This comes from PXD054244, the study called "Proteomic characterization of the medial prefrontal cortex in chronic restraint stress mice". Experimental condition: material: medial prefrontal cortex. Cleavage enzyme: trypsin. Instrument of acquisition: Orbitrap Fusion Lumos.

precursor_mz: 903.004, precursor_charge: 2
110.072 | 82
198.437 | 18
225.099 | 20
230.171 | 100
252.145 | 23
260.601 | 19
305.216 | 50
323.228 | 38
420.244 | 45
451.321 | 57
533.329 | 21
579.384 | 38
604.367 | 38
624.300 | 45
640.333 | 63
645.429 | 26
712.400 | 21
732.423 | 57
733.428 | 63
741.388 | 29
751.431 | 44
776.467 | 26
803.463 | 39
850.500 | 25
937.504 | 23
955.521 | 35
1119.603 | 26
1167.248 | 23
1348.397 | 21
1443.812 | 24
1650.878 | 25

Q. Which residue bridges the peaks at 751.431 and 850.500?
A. The peaks are 99.069 apart, matching valine (V) with residue mass 99.068.

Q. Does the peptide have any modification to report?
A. Yes. Reportable: a TMTpro tag on the N-terminus and a TMTpro tag on K12.

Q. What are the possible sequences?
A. [+304.2071]-GYDTLTVGDAGK[+304.2071] (almost certain)

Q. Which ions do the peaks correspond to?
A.
305.216 → tag ion
451.321 → y1
579.384 → y3
640.333 → b3
733.428 → y5-H2O
741.388 → b4
751.431 → y5
850.500 → y6
937.504 → b6-H2O
955.521 → b6

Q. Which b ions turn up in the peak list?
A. b3, b4 and b6.

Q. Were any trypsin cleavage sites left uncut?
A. The peptide contains none.